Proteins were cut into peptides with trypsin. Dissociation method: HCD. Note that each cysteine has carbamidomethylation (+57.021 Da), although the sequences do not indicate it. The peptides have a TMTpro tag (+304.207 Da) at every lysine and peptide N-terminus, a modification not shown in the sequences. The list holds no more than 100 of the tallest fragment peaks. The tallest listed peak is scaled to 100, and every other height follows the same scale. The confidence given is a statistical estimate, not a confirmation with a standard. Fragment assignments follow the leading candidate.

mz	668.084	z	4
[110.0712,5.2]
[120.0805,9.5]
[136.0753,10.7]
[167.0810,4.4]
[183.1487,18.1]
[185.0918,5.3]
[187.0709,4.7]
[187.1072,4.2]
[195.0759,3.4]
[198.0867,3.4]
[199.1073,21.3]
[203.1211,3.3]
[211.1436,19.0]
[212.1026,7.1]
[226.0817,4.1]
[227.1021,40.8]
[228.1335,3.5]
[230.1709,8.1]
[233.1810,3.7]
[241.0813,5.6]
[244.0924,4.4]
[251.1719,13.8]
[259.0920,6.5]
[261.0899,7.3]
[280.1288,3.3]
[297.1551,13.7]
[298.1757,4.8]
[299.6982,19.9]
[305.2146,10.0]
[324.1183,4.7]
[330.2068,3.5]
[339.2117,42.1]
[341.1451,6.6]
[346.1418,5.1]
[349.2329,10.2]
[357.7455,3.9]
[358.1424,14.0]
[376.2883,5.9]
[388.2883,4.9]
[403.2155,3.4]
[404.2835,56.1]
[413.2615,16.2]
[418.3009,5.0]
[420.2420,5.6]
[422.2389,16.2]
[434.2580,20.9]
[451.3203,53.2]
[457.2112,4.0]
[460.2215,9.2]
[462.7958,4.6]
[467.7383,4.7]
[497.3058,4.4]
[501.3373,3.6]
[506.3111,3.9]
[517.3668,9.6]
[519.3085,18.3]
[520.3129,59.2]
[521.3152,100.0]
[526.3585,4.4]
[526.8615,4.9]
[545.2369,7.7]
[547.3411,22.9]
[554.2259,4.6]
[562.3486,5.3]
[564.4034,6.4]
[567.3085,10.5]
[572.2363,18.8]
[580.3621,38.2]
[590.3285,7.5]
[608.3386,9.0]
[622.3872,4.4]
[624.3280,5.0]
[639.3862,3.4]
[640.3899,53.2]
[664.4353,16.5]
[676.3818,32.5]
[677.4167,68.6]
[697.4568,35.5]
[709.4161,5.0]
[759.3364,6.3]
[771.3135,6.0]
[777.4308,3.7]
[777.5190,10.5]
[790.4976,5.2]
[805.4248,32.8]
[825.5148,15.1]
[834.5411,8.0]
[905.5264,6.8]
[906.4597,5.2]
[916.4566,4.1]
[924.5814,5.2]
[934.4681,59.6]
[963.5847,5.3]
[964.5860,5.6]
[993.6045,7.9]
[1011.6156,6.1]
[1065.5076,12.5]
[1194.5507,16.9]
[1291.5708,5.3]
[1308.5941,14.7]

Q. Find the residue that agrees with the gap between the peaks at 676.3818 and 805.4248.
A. The residue matching the gap of 129.0430 is glutamate (E), residue mass 129.0426.

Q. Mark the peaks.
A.
y1+ +K: 451.32
y2+ +E: 580.36
y3+ +P: 677.42
y3++: 339.21
y4+ +L: 790.50
y5+ +D: 905.53
b1+ +E: 434.26
b2+ +I: 547.34
b3+ +E: 676.38
b4+ +E: 805.42
b5+ +E: 934.47
b6+ +M: 1065.51
b7+ +E: 1194.55
b8+ +N: 1308.59
y2-H2O+: 562.35
y3-H2O++: 330.21
y8-NH3++: 624.33
b5-H2O+: 916.46
b8-NH3+: 1291.57
a4+: 777.43
internal ENP: 341.15
internal MVD: 346.14
internal PEM: 358.14
internal PEMV: 457.21
internal PEMVD: 572.24
cleaved tag: 305.21

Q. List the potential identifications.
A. EIEEEMENPEMVDLPEK [confident]

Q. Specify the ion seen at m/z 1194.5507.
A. The signal at m/z 1194.5507 corresponds to b7+, namely the first 7 residues (EIEEEME), charge 1+.

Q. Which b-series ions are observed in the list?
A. b1, b2, b3, b4, b5, b6, b7 and b8.